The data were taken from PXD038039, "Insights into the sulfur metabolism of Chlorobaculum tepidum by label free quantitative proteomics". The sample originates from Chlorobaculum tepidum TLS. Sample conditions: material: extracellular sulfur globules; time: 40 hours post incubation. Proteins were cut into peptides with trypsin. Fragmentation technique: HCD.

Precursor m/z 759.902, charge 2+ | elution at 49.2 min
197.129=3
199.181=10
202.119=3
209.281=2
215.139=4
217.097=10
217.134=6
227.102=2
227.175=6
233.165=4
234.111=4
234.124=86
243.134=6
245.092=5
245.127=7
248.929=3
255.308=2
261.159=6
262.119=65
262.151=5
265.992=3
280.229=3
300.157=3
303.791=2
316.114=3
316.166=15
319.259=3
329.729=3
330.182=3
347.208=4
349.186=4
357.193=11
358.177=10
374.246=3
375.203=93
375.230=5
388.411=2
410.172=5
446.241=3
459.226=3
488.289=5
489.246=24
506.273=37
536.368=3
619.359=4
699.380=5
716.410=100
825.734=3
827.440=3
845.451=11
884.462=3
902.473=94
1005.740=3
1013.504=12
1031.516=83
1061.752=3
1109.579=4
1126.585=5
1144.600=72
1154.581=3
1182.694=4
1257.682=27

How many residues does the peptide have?
The peptide has 13 residues.

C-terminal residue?
R (arginine).

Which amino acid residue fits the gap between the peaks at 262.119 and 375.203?
A gap of 113.084 fits leucine or isoleucine (L/I), residue mass 113.084.

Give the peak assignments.
716.410 y_6, 902.473 y_8, 375.203 b_3, 234.124 a_2, 1031.516 y_9, 1144.600 y_10, 262.119 b_2, 506.273 y_4, 1257.682 y_11, 489.246 y_4-17, 1013.504 y_9-18, 357.193 b_3-18, 845.451 y_7, 199.181 LL-28 internal, 358.177 b_3-17, 245.127 y_2-17, 243.134 LE internal, 227.175 LL internal, 261.159 FL internal, 699.380 y_6-17, 262.151 y_2, 1126.585 y_10-18, 245.092 b_2-17, 488.289 b_4, 347.208 a_3, 619.359 y_5, 233.165 FL-28 internal, 215.139 LE-28 internal, 884.462 y_8-18, 827.440 y_7-18, 316.114 EGE internal, 300.157 LEG internal, 374.246 FLL internal, 227.102 EP internal

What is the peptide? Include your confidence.
  NFLLEGEPLPFSR, confident

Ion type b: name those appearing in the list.
b2, b3 and b4.

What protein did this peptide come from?
Endonuclease MutS2 (mutS2, Q8KFJ2), residues 59 to 71.

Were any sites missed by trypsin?
Missed sites: 0.